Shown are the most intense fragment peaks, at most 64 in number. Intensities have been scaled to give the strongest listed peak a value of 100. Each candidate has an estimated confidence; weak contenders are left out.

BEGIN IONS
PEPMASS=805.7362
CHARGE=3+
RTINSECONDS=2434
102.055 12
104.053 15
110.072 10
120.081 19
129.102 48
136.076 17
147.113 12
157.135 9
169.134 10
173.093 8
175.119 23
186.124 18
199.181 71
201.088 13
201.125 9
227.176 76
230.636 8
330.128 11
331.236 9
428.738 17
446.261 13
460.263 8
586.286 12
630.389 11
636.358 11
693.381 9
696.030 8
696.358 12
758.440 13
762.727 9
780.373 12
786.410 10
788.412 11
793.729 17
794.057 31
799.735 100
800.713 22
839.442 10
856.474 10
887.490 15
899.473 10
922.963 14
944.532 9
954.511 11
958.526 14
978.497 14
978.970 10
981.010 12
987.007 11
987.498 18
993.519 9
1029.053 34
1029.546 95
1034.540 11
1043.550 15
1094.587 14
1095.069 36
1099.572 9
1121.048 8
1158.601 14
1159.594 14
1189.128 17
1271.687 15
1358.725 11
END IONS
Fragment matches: 175.119: y1 | 460.263: y3 | 230.636: y3 2+ | 856.474: y7 | 428.738: y7 2+ | 922.963: y16 2+ | 987.007: y17 2+ | 1043.550: y18 2+ | 696.030: y18 3+ | 762.727: y20 3+ | 201.088: b2 | 330.128: b3 | 1121.048: b20 2+ | 839.442: y7-NH3 | 978.497: y17-NH3 2+ | 1034.540: y18-H2O 2+ | 102.055: a1 | 173.093: a2 | 799.735: parent-H2O 3+ | 696.358: y18 3+ M+1
Rank 1: EAELQEIVQLVGPDALPDRER with a calcium ion in place of two protons (+37.947 Da) (unlocalised) (possible)
Observed mass: 2414.187 Da

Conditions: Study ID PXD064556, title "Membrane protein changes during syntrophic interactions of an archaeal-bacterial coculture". Species in the dataset: Nitratidesulfovibrio vulgaris str. Hildenborough and Methanococcus maripaludis S2. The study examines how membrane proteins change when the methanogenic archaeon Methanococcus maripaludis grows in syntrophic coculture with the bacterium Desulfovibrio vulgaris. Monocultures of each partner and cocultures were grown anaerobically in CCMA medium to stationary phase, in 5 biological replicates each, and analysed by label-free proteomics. Experimental condition: treatment: monoculture; material: whole cells; medium: CCMA medium, anaerobic, 37 °C; time: stationary phase. The enzyme used for digestion was trypsin. Spectra were acquired by HCD fragmentation; the instrument was Orbitrap Exploris 480.